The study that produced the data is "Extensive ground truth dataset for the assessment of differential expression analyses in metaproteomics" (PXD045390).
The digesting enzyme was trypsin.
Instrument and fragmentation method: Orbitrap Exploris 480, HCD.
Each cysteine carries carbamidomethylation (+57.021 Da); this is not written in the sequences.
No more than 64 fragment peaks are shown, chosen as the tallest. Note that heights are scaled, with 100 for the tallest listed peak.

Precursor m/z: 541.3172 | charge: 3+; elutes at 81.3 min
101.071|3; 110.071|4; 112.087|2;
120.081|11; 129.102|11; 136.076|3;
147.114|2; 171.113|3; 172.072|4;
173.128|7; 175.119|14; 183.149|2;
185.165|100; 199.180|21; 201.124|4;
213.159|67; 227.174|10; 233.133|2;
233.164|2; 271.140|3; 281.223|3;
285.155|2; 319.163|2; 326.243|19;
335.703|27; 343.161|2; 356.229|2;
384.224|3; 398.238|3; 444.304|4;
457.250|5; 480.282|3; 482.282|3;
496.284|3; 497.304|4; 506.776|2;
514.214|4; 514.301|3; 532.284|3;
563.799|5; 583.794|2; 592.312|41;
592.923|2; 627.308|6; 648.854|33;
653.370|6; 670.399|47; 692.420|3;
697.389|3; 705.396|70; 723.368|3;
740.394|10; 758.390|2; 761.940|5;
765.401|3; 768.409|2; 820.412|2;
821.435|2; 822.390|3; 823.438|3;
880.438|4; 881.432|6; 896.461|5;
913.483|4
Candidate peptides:
* VILIGNVGADPEIRR 0.99
Mods: none | Elemental formula: C71H124N22O21 | Share of listed intensity explained: 79% | Precursor neutral mass: 1620.930 Da | Order not shown by the fragments: G8-D10, P11-E12, I13-R14
Fragment assignments: imm(R-NH3) at 112.09, IG internal at 171.11, GN internal at 172.07, y1 at 175.12, a2 at 185.17, IL-CO internal at 199.18, b2 at 213.16, IL internal at 227.17, GNV internal at 271.14, IGN internal at 285.16, b3 at 326.24, y5 2+ at 335.70, VGAD internal at 343.16, IGNV internal at 384.22, LIGN internal at 398.24, y3 at 444.30, y8 2+ at 457.25, PEIR internal at 496.28, y9 2+ at 506.78, y10 2+ at 563.80, y11-NH3 2+ at 583.79, y11 2+ at 592.31, y12 2+ at 648.85, y5-NH3 at 653.37, y5 at 670.40, y13 2+ at 705.40, y14 2+ at 761.94, y8-NH3 at 896.46, y8 at 913.48